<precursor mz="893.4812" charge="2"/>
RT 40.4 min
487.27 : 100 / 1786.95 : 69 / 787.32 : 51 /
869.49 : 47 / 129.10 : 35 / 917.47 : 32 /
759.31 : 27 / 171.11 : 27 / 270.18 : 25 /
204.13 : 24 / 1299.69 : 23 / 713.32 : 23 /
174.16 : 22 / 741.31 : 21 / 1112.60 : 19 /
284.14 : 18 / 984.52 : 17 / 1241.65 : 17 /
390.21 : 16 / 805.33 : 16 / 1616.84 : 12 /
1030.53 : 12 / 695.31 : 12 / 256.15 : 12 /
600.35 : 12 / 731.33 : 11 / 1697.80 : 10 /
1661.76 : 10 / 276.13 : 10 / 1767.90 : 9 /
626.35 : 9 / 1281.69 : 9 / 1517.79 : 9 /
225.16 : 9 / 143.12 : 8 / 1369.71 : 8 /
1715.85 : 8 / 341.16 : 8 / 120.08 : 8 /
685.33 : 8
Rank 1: VAVFQEKDPATLPWGK 0.99
PTMs: none
Molecular formula: C84H128N20O23
Intensity explained: 58%
Bonds covered: 11 of 15
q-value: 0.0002
Peak identities:
487.27 : 100 "y(4)" / 1786.95 : 69 "unknown" / 787.32 : 51 "unknown" /
869.49 : 47 "y(8)" / 129.10 : 35 "y(1)-H2O" / 917.47 : 32 "b(8)" /
759.31 : 27 "unknown" / 171.11 : 27 "b(2)" / 270.18 : 25 "b(3)" /
204.13 : 24 "y(2)" / 1299.69 : 23 "b(12)" / 713.32 : 23 "unknown" /
174.16 : 22 "unknown" / 741.31 : 21 "unknown" / 1112.60 : 19 "y(10)" /
284.14 : 18 "int PW" / 984.52 : 17 "y(9)" / 1241.65 : 17 "y(11)" /
390.21 : 16 "y(3)" / 805.33 : 16 "unknown" / 1616.84 : 12 "unknown" /
1030.53 : 12 "unknown" / 695.31 : 12 "unknown" / 256.15 : 12 "int PW-CO" /
600.35 : 12 "y(5)" / 731.33 : 11 "unknown" / 1697.80 : 10 "unknown" /
1661.76 : 10 "unknown" / 276.13 : 10 "int FQ" / 1767.90 : 9 "unknown" /
626.35 : 9 "unknown" / 1281.69 : 9 "b(12)-H2O" / 1517.79 : 9 "unknown" /
225.16 : 9 "unknown" / 143.12 : 8 "a(2)" / 1369.71 : 8 "y(12)" /
1715.85 : 8 "unknown" / 341.16 : 8 "int PWG" / 120.08 : 8 "imm. F" /
685.33 : 8 "unknown"

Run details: Peptides were generated by digestion with trypsin.